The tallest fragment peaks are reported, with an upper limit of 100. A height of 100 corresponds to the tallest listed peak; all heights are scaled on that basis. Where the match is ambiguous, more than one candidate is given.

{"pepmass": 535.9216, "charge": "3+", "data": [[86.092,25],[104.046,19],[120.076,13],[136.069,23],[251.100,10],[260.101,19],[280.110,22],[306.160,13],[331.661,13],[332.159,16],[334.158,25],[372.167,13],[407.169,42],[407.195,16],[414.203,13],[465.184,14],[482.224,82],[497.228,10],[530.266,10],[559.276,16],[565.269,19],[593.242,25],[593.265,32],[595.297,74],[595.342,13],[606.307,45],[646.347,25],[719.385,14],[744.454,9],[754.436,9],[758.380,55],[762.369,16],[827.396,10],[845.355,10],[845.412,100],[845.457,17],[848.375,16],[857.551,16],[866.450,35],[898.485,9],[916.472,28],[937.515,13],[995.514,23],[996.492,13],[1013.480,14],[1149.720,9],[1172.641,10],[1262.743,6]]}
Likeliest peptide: MQFWPASYLC(cam)FR
Confidence: high, 99%
Chemical formula: C76H104N18O17S2 | Precursor error: +10.0 ppm | Cleavages seen: 6 of 11 | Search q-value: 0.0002 | Species: Homo sapiens | Neutral mass: 1604.743 Da | Stretches of unproven order: M1-F3, P5-A6, C10-R12
Fragment assignments: 482.224 -> y3, 595.297 -> y4, 758.380 -> y5, 845.412 -> y6, 1013.480 -> y8, 407.169 -> b3, 593.265 -> b4, 848.375 -> b7, 465.184 -> y3-NH3, 827.396 -> y6-H2O, 414.203 -> y6-H2O²⁺, 306.160 -> internal FW-CO, 334.158 -> internal FW

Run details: The sample was prepared from Homo sapiens. Deep proteome profiling of a human induced pluripotent stem cell line by single-shot LC-MS/MS on a two-meter monolithic silica C18 capillary column without prefractionation. there are no experimental groups. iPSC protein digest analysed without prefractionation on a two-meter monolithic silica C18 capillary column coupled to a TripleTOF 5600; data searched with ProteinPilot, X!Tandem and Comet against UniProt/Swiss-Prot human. Sample details: strain: 414C2 induced pluripotent stem cell line; material: cells. Digest: trypsin. The instrument used was TripleTOF 5600.